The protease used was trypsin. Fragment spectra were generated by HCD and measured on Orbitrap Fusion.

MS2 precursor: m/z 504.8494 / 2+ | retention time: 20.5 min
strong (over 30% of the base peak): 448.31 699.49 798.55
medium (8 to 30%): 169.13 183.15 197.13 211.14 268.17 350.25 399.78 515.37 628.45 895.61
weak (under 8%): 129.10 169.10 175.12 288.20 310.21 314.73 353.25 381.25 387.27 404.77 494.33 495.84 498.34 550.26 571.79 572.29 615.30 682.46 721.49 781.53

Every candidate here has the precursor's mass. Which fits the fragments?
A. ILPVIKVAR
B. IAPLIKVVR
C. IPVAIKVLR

C, namely IPVAIKVLR. Tally of matched b and y ions: 3 for A, 3 for B and 17 for C.

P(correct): 99%
Peaks accounted for: int. PV-CO = 169.13 | y1 = 175.12 | a2 = 183.15 | int. PV = 197.13 | b2 = 211.14 | int. PVA = 268.17 | y2 = 288.20 | b3 = 310.21 | y5++ = 314.73 | y6++ = 350.25 | a4 = 353.25 | b4 = 381.25 | y3 = 387.27 | y7++ = 399.78 | y8++ = 448.31 | b5 = 494.33 | parent-H2O++ = 495.84 | y4-NH3 = 498.34 | y4 = 515.37 | y5 = 628.45 | y6-NH3 = 682.46 | y6 = 699.49 | b7 = 721.49 | y7-NH3 = 781.53 | y7 = 798.55 | y8 = 895.61